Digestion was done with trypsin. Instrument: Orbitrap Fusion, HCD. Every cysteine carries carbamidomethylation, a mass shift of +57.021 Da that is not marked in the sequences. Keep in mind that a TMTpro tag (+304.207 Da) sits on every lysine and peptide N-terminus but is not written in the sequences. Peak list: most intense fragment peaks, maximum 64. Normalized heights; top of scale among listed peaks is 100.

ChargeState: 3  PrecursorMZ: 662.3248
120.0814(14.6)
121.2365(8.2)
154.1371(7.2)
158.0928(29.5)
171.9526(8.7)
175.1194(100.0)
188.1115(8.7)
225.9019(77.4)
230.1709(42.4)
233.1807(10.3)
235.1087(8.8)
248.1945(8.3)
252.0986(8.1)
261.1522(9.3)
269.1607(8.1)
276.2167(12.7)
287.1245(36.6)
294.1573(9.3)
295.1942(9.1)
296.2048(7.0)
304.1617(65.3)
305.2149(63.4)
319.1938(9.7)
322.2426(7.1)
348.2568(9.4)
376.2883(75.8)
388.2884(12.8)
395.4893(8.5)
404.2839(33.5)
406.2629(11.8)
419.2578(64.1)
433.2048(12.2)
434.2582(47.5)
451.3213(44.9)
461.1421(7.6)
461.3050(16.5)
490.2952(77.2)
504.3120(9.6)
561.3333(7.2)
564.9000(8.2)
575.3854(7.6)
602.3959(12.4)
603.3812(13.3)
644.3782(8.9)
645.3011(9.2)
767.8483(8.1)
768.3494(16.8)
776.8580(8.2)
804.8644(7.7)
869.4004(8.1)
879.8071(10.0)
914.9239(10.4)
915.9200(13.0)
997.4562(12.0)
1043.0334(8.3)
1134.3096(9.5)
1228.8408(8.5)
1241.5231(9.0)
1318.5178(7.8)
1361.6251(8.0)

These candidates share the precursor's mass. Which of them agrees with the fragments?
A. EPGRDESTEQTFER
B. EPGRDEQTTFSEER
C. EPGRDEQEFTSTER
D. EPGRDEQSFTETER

B, that is, EPGRDEQTTFSEER. The counts of b and y ions that match are 5 for A, 8 for B, 6 for C and 6 for D.

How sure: 0.99
Labelled peaks:
  175.1194 y1
  304.1617 y2
  433.2048 y3
  768.3494 y6
  869.4004 y7
  997.4562 y8
  1241.5231 y10
  434.2582 b1
  158.0928 y1-17
  767.8483 y13-17^2+
  406.2629 a1
  120.0814 imm(F)
  305.2149 tag ion